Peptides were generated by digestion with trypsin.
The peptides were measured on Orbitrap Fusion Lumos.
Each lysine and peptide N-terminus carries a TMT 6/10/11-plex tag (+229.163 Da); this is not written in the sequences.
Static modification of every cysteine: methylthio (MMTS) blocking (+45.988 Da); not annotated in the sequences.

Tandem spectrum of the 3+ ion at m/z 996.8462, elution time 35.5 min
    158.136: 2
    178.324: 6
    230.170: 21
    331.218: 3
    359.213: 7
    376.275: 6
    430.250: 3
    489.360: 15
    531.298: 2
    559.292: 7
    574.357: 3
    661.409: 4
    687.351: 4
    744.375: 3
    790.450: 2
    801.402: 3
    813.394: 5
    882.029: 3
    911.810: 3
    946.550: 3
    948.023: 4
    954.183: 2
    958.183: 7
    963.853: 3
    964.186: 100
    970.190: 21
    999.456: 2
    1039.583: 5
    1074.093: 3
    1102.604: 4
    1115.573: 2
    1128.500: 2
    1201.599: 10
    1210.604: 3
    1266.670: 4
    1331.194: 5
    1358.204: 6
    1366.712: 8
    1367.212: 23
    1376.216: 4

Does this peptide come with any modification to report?
Yes, it carries phosphorylation on S6.

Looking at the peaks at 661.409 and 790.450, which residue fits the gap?
Between the peaks lies a gap of 129.041, matching glutamate (E), for which the residue mass is 129.043.

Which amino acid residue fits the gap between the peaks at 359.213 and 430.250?
Delta = 71.037; match: alanine (A) (residue mass 71.037).

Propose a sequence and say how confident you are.
EAEQGS(ph)GEEKEEKEGDLK
Est. probability: 99%

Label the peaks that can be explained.
964.19: prec-H3PO4+++; 230.17: tag ion; 489.36: y2; 1201.60: b16-H3PO4++; 359.21: b1; 559.29: b3; 376.28: y1; 813.39: b6-H3PO4; 1039.58: y12++; 687.35: b4; 1266.67: y17-H3PO4++; 1102.60: y14-H3PO4++; 661.41: y4; 430.25: b2; 331.22: a1; 882.03: y9++; 744.38: b5; 1074.09: y13-H3PO4++; 574.36: y6++; 946.55: y10++; 531.30: a3; 1115.57: b14-H3PO4++; 1128.50: b9-H3PO4; 790.45: y5; 999.46: b8-H3PO4

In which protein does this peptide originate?
ATP-binding cassette sub-family F member 1 (Abcf1, Q6P542), residues 220 to 237.